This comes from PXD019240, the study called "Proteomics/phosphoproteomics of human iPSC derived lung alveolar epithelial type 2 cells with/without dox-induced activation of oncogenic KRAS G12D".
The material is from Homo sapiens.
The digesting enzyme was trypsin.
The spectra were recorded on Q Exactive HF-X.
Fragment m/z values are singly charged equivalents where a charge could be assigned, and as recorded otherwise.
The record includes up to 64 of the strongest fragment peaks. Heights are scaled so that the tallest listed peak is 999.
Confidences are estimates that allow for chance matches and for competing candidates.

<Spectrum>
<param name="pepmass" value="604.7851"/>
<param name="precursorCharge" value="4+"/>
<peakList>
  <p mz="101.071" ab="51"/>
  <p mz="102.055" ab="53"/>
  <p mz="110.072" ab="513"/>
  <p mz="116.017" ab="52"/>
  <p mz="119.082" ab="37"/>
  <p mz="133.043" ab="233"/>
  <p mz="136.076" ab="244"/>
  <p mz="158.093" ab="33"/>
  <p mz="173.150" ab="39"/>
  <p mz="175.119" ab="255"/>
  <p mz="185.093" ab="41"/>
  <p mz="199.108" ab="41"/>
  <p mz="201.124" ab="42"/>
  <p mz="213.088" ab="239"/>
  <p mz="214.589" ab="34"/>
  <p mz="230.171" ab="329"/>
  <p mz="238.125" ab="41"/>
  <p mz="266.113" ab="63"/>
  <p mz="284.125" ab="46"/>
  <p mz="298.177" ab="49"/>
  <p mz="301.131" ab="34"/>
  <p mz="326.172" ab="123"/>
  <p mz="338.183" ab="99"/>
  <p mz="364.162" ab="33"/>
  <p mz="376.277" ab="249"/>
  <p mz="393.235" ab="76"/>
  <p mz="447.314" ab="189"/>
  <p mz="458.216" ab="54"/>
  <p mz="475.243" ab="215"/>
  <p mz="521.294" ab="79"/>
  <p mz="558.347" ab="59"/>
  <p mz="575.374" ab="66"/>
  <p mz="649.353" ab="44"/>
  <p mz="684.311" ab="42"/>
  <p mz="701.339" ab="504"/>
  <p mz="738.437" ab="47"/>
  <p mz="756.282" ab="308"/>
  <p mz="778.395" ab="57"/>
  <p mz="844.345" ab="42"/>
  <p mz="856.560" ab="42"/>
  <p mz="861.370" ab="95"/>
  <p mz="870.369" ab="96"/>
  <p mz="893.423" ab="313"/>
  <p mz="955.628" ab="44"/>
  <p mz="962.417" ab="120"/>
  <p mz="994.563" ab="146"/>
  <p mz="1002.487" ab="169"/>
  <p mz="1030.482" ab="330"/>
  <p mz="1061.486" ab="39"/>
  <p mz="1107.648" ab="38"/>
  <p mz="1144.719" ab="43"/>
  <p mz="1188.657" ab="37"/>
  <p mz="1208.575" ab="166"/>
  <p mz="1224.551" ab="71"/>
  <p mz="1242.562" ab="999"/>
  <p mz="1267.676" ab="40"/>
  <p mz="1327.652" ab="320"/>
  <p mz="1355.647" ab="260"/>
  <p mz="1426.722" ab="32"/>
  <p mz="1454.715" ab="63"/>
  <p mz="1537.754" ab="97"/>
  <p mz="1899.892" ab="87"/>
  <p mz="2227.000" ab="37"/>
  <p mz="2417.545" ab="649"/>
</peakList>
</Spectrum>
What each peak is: b8 1242.56; immonium H 110.07; y5 701.34; b6 1030.48; whole tag 230.17; a9 1327.65; b5 893.42; b9 1355.65; y1 175.12; immonium Y 136.08; internal PD 213.09; immonium C(cam) 133.04; y3 475.24; a6 1002.49; parent++ 1208.58; internal PDI 326.17; y7 962.42; y2 338.18; b11-H2O 1537.75; y6 861.37; b2 521.29; b1 393.24; b8-H2O 1224.55; b10 1454.72; b4 778.40; y3-NH3 458.22; immonium E 102.06; immonium Q 101.07; b3 649.35; y5-NH3 684.31; internal VT 201.12; y6-NH3 844.35; y3++ 238.13; internal PD-CO 185.09; y8 1061.49; internal HY 301.13; internal PEH 364.16; y1-NH3 158.09; a10 1426.72
First choice: [TMT6plex]-YQQEDHPDIVTC[Carbamidomethyl]PEHYR - 99%
PTMs: a TMT 6/10/11-plex tag on the N-terminus and carbamidomethylation on C12
Formula: C102[13C]4H155N28[15N]O34S
Calculated monoisotopic mass: 2415.1116 Da
Backbone bonds with an ion: 14 of 16
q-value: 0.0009
Neutral mass: 2415.111 Da